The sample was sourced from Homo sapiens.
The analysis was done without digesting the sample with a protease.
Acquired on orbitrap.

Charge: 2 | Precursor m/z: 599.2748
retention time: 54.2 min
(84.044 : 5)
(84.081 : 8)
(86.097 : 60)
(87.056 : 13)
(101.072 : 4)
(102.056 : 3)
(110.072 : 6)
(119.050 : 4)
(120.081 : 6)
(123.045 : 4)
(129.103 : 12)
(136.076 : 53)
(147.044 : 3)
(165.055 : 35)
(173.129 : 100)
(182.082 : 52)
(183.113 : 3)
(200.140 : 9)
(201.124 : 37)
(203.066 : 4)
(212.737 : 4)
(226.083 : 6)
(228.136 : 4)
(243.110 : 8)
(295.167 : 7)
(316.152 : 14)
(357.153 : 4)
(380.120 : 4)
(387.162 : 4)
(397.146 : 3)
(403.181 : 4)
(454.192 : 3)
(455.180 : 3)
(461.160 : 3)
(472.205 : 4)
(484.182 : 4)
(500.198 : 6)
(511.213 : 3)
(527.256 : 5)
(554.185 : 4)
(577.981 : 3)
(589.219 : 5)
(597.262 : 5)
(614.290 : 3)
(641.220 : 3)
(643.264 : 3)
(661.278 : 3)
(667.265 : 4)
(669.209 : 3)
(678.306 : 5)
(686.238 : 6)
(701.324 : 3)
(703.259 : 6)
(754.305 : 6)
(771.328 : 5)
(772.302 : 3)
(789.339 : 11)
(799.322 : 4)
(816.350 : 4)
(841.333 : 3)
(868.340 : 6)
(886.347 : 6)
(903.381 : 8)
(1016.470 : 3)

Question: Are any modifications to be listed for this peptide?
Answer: No, there is none to report.

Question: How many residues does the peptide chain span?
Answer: Length: 11 residues.

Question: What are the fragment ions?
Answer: 84.044: Imm-Q-NH3; 86.097: Imm-L/I; 87.056: Imm-N; 101.072: Imm-Q; 136.076: Imm-Y; 173.129: a2; 182.082: y1; 183.113: b2-H2O; 200.140: int. NL-CO; 201.124: b2; 203.066: int. DS; 228.136: int. NL; 243.110: int. NQ; 295.167: y2; 316.152: b3; 357.153: int. NQN; 387.162: int. SGNQ; 403.181: b4; 472.205: b5-H2O; 643.264: b7-H2O; 661.278: b7; 771.328: b8-H2O; 772.302: b8-NH3; 789.339: b8; 886.347: b9-NH3; 903.381: b9; 1016.470: b10

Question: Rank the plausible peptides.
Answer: SLDSSGNQNLY - 99%

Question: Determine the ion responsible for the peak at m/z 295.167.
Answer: The signal at m/z 295.167 is annotated y2: the last 2 residues (LY), charge 1+.